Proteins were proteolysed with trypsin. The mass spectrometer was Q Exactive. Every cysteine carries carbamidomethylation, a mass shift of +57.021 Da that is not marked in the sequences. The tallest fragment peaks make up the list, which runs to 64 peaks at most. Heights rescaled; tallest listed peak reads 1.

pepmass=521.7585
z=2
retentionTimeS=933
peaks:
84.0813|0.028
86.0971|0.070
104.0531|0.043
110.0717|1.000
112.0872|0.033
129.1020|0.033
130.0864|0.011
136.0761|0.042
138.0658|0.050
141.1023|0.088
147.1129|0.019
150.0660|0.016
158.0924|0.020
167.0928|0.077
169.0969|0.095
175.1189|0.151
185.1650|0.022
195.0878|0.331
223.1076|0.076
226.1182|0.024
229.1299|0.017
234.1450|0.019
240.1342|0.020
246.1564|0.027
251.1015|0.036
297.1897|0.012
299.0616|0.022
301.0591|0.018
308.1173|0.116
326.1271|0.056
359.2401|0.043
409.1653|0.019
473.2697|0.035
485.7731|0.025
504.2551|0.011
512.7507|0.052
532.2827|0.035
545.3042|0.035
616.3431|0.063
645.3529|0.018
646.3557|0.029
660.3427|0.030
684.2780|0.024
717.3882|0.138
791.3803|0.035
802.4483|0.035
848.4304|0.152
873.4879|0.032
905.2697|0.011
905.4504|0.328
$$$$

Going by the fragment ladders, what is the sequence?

The precursor ion (m/z 521.7585, charge 2+) has a neutral mass of 1041.502 Da.

The y ions, taken from the C-terminus, build up from water plus a proton (19.018):
y1 175.1189: +156.1011 = R
y2 246.1564: +71.0375 = A
y3 359.2401: +113.0837 = L/I
y(n) 545.3042: +186.0641 = perhaps W, or A + D, or E + G (order unknown)
y(n) 616.3431: +71.0389 = A
y(n) 717.3882: +101.0451 = T
y(n) 848.4304: +131.0422 = M
y(n) 905.4504: +57.0200 = G
Difference between MH+ and the last y ion: 137.06 = H

b series read N-terminus first; origin at a proton (1.007):
b2 195.0878: +194.0805 = perhaps G + H (order unknown)
b3 326.1271: +131.0393 = M
b(n) 684.2780: +358.1509 = residues left unassigned
Remaining mass between the last b ion and MH+ - H2O: 340.22 = residues left unassigned

The steps fix HGMTA{186.0641}LAR, where a mass stands for residues that they leave open. Read L as L or I.

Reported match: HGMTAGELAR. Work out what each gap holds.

The gap of 186.0641 is GE, calculated 186.064.
The peptide's calculated mass is 1041.503 Da.

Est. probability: 99%
Fragment ions: 86.0971: Imm-L/I | 104.0531: Imm-M | 110.0717: Imm-H | 112.0872: Imm-R-NH3 | 158.0924: y1-NH3 | 167.0928: a2 | 175.1189: y1 | 195.0878: b2 | 229.1299: y2-NH3 | 246.1564: y2 | 308.1173: b3-H2O | 326.1271: b3 | 359.2401: y3 | 409.1653: b4-H2O | 512.7507: prec-H2O 2+ | 545.3042: y5 | 616.3431: y6 | 684.2780: b7 | 717.3882: y7 | 848.4304: y8 | 905.4504: y9